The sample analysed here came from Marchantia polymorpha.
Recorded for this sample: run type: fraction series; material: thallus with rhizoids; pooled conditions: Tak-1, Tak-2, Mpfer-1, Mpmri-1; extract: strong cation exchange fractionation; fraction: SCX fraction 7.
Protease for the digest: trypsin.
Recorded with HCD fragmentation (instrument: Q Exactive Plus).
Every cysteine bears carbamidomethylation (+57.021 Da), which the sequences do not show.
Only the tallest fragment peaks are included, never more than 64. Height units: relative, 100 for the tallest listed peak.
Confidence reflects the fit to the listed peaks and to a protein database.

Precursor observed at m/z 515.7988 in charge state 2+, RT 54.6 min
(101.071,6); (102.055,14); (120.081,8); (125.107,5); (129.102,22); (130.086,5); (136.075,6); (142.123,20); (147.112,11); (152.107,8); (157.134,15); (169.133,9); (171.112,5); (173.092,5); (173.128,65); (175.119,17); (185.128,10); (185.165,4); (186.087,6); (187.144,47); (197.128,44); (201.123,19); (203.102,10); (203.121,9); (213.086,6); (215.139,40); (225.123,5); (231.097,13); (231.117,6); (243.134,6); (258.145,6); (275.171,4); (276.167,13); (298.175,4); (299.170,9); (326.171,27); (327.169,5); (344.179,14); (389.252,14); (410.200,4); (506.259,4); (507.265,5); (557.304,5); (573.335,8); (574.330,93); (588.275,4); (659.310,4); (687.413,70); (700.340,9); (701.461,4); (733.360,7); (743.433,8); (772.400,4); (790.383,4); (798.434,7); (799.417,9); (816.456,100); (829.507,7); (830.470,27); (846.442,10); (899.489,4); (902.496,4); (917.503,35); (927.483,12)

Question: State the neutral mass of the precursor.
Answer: Result 1029.583 Da; calc: (m/z − 1.00728) × 2.

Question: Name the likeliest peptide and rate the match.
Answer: LTELGQLTR - 0.99

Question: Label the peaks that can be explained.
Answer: y7 (816.456); y5 (574.330); y6 (687.413); a2 (187.144); b2-H2O (197.128); b2 (215.139); y8 (917.503); b3-H2O (326.171); y1 (175.119); y3 (389.252); b3 (344.179); Imm-E (102.055); TE internal (231.097); y2 (276.167); TE-CO internal (203.102); LGQ internal (299.170); Imm-Q (101.071); GQ internal (186.087); EL internal (243.134); TE-H2O internal (213.086); LG internal (171.112); y5-NH3 (557.304); EL-H2O internal (225.123); y8-H2O (899.489)